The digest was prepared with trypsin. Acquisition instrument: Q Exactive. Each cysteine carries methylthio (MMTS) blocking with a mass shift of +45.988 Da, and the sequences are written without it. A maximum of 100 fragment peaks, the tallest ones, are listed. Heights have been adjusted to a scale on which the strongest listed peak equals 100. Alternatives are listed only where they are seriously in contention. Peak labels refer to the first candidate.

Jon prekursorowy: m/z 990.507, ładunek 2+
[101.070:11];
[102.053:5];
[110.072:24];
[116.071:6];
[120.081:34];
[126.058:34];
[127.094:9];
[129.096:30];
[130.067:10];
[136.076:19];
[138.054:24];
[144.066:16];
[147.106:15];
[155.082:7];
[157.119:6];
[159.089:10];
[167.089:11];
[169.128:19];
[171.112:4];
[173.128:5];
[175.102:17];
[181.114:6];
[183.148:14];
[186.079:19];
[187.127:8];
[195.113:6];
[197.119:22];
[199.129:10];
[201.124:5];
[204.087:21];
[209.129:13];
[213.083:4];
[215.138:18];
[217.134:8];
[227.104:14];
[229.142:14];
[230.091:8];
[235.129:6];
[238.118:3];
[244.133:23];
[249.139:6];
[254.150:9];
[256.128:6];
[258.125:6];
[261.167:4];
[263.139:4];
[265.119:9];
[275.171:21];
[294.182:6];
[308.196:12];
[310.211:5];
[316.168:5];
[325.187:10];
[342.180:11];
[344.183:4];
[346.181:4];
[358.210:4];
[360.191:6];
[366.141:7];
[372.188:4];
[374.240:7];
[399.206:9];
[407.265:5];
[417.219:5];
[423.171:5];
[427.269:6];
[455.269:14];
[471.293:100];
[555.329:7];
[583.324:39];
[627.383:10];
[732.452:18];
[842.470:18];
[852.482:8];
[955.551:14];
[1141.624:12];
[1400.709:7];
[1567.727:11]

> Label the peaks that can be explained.
y3 (275.171), y4 (374.240), y5 (471.293), y7 (627.383), y9 (842.470), y10 (955.551), y11 (1141.624), b3 (316.168), b4 (417.219), y2-NH3 (201.124), b4-H2O (399.206), GVP internal (254.150), PVGA internal (325.187), MLT internal (346.181), SQGV internal (372.188), YMQ internal (423.171), immonium Q (101.070), immonium Y (136.076), immonium W (159.089)

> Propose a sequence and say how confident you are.
AMLTYMQWLSQGVPVGAK
Chance of being right: 99%

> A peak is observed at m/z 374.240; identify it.
Assignment for m/z 374.240: y4, i.e. the last 4 residues (VGAK), charge 1+.

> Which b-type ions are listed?
b3 and b4.

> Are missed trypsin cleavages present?
None.